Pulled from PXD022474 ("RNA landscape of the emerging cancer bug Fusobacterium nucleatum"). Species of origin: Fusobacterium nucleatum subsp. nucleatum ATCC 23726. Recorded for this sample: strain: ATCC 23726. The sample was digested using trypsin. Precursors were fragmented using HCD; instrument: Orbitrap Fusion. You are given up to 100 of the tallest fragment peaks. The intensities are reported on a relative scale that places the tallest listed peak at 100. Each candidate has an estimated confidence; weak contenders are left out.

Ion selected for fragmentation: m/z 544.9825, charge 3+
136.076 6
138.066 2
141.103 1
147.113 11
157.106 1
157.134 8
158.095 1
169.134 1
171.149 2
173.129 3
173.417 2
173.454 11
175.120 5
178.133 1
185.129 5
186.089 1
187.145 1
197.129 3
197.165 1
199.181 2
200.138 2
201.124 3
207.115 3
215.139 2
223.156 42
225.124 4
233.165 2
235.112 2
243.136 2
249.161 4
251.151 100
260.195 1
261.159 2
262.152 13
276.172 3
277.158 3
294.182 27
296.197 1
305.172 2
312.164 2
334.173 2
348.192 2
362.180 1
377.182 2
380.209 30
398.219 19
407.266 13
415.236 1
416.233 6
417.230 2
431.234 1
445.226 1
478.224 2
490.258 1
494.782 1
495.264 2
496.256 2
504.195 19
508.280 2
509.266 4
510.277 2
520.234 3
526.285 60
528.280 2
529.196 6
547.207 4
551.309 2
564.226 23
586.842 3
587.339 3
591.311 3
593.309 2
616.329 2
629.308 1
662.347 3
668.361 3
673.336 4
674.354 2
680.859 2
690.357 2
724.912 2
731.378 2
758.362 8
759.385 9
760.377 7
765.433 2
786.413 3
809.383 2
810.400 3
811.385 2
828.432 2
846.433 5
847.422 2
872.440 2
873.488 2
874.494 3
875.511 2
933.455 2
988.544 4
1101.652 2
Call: ALLYAINGGKDELKK, probability 0.45 / ALLYAINGGKDEIKK, probability 0.45
Precursor neutral mass: 1631.926 Da
Interpreted peaks under the best match: 147.11 y1+ | 874.49 y8+ | 988.54 y9+ | 494.78 y9++ | 551.31 y10++ | 586.84 y11++ | 668.36 y12++ | 724.91 y13++ | 185.13 b2+ | 873.49 b9+ | 157.13 a2+ | 136.08 imm Y | 587.34 y11++ isotope